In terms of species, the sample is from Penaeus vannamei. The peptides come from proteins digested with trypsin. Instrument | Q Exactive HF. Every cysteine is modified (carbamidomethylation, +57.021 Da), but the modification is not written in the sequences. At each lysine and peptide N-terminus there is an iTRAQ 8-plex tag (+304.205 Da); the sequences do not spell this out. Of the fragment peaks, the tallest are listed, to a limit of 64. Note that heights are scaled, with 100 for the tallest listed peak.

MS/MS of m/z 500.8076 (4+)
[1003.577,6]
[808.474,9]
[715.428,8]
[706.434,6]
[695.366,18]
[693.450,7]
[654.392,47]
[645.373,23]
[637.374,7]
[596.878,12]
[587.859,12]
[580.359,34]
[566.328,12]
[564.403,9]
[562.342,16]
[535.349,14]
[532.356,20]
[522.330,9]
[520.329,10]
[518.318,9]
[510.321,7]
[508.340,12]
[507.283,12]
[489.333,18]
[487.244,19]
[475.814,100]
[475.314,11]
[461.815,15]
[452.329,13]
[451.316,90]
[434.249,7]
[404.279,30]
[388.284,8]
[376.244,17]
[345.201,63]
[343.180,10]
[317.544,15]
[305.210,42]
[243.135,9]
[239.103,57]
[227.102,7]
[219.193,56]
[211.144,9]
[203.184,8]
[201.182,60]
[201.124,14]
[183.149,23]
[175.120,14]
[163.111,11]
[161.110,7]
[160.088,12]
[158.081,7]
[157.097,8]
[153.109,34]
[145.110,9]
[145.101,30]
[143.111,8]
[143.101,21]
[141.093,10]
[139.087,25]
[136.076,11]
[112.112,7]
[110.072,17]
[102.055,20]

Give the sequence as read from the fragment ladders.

Precursor record: m/z 500.8076 | charge 4+ | neutral mass 1999.201 Da.

Starting from water plus a proton (19.018), the y series reads from the C-terminus:
y1 451.316: +432.298 = K(+304.21)
y2 580.359: +129.043 = E
y3 693.450: +113.091 = L/I
y4 808.474: +115.024 = D
MH+ exceeds the last y ion by 1191.73, corresponding to residues not identified by this step

Here is the b series, read from the N-terminus and starting from a proton (1.007):
b1 404.279: +403.272 = V with the terminal +304.21
b2 518.318: +114.039 = N

b 518.318 plus y 808.474 differs from the neutral mass plus two protons by 674.42 = residues not identified by this step

Together the steps give VN(674.42 Da)DLEK, with each open stretch written as its mass. Read L as L or I.

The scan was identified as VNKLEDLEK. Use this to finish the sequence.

- K[iTRAQ8plex]LE: calculated 674.427, observed 674.42
The whole peptide comes to 1999.208 Da, against 1999.201 measured.

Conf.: 99%
Labelled peaks:
451.316  y1
580.359  y2
693.450  y3
808.474  y4
404.279  b1
518.318  b2
475.814  b3++
532.356  b4++
596.878  b5++
654.392  b6++
562.342  y2-H2O
102.055  imm(E)
305.210  tag ion